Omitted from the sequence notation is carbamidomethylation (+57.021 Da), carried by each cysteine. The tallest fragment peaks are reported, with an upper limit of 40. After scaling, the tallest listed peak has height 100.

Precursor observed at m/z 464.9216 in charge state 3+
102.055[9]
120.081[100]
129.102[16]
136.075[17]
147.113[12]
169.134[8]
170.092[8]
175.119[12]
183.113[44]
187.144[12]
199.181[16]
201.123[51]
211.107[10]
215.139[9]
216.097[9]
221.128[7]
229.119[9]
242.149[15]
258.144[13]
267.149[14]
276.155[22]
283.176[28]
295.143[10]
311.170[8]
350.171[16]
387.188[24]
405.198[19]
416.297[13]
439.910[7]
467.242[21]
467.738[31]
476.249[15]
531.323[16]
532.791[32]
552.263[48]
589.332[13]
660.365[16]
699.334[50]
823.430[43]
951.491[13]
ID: GGTLIQYEDKLR
Estimated confidence: 99%
Other possibilities: nothing close
Mods: none; Chemical formula: C61H101N17O20; Calculated mass: 1391.7409 Da; Mass error: +1.5 ppm; Protein match: UTP--glucose-1-phosphate uridylyltransferase (100122586, A0A7M7GF71); Taxon: Nasonia vitripennis
Ions assigned: 102.055 (immonium E) | 136.075 (immonium Y) | 175.119 (y1) | 216.097 (b3) | 311.170 (b4-H2O) | 416.297 (y3) | 467.242 (y7-H2O++) | 467.738 (y7-NH3++) | 476.249 (y7++) | 531.323 (y4) | 532.791 (y8++) | 589.332 (y9++) | 660.365 (y5) | 823.430 (y6) | 951.491 (y7)

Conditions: The sample comes from Nasonia vitripennis. Protein cleavage by trypsin. Instrument used: Q Exactive HF.